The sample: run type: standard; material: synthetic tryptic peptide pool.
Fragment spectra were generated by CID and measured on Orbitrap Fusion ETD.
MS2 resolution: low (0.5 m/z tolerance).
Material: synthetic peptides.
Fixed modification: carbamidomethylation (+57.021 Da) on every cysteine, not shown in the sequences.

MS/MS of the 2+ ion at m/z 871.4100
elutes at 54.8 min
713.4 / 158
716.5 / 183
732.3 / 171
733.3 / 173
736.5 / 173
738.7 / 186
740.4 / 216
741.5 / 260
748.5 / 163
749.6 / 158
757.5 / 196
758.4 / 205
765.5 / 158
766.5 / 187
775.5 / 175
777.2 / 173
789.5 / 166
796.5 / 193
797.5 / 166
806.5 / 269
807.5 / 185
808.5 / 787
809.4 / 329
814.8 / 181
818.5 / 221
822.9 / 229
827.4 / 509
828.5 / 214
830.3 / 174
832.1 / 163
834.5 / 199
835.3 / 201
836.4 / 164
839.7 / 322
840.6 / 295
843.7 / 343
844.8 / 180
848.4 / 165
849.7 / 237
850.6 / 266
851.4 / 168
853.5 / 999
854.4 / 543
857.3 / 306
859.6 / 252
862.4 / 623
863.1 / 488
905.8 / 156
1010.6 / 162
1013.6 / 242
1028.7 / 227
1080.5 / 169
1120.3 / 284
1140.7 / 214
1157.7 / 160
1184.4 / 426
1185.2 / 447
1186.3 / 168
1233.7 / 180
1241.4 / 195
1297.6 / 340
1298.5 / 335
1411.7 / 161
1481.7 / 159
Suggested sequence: M[Oxidation]IALGCSNFFGSFFK (0.35)
Interpreted peaks:
732.3,y6
1080.5,y9 +SNF
1297.6,y11 +GC
1481.7,y13 +AL
741.5,y13^2
1157.7,b10
862.4,p-H2O^2
1298.5,y11 13C